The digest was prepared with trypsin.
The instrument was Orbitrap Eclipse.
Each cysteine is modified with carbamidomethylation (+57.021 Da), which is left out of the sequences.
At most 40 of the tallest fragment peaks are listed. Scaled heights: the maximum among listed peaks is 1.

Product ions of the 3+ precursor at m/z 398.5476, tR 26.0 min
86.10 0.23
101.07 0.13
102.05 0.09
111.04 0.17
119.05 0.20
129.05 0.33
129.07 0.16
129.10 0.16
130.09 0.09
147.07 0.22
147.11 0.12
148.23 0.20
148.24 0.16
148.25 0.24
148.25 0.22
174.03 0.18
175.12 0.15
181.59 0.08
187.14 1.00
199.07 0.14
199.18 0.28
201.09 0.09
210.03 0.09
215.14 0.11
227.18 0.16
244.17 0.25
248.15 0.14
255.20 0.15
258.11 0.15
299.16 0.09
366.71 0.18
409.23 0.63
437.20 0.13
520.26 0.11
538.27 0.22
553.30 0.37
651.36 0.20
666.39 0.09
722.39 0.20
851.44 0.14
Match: TLGAEALEPHR
Estimated confidence: confident, 99%
Modifications: none | Formula: C51H84N16O17 | Calculated monoisotopic mass: 1192.6200 Da | Matched intensity: 48% | Backbone bonds with an ion: 7 of 10 | Neutral mass: 1192.621 Da | Stretches of unproven order: T1-L2, G3-A4, P9-H10
Matched peaks:
86.10 0.23 L/I immonium
101.07 0.13 int(GA-CO)
102.05 0.09 E immonium
111.04 0.17 unassigned
119.05 0.20 unassigned
129.05 0.33 unassigned
129.07 0.16 int(GA)
129.10 0.16 unassigned
130.09 0.09 unassigned
147.07 0.22 unassigned
147.11 0.12 unassigned
148.23 0.20 unassigned
148.24 0.16 unassigned
148.25 0.24 unassigned
148.25 0.22 unassigned
174.03 0.18 unassigned
175.12 0.15 y1
181.59 0.08 unassigned
187.14 1.00 a2
199.07 0.14 unassigned
199.18 0.28 unassigned
201.09 0.09 int(AE)
210.03 0.09 unassigned
215.14 0.11 b2
227.18 0.16 unassigned
244.17 0.25 a3
248.15 0.14 unassigned
255.20 0.15 unassigned
258.11 0.15 int(GAE)
299.16 0.09 unassigned
366.71 0.18 unassigned
409.23 0.63 y3
437.20 0.13 unassigned
520.26 0.11 y4-H2O
538.27 0.22 y4
553.30 0.37 unassigned
651.36 0.20 y5
666.39 0.09 unassigned
722.39 0.20 y6
851.44 0.14 y7